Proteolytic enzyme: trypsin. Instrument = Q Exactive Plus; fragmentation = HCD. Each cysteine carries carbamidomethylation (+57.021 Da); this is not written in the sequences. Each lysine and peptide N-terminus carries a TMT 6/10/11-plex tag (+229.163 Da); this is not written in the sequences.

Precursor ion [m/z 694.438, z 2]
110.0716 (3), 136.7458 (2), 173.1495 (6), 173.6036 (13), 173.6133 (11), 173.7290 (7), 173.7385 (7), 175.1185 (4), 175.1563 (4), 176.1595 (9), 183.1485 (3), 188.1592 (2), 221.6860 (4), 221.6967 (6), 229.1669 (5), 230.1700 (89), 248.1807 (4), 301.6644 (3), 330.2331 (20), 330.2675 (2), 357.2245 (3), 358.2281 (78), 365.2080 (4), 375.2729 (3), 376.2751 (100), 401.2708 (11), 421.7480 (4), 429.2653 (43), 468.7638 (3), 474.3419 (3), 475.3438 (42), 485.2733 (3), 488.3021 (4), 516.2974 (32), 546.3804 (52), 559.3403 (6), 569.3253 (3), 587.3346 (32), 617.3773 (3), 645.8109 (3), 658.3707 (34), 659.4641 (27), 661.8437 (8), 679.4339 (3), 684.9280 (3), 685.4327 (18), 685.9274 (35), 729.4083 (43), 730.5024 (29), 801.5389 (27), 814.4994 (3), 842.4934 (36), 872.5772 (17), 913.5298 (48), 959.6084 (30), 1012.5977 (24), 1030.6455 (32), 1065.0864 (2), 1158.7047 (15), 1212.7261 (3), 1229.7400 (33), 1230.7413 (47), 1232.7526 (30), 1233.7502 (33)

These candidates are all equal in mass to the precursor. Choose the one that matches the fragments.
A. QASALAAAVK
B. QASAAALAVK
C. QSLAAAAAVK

QASAAALAVK, candidate B. Counting the matched b and y ions gives 15 for A, 19 for B and 8 for C.

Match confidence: 0.99
Labelled peaks: 230.17 is cleaved tag, 330.23 is a1, 358.23 is b1, 376.28 is y1, 401.27 is y6^2, 429.27 is b2, 475.34 is y2, 488.30 is a3, 516.30 is b3, 546.38 is y3, 559.34 is a4, 569.33 is b4-H2O, 587.33 is b4, 658.37 is b5, 659.46 is y4, 685.43 is precursor-H2O^2, 685.93 is precursor-NH3^2, 729.41 is b6, 730.50 is y5, 801.54 is y6, 814.50 is a7, 842.49 is b7, 872.58 is y7, 913.53 is b8, 959.61 is y8, 1012.60 is b9, 1030.65 is y9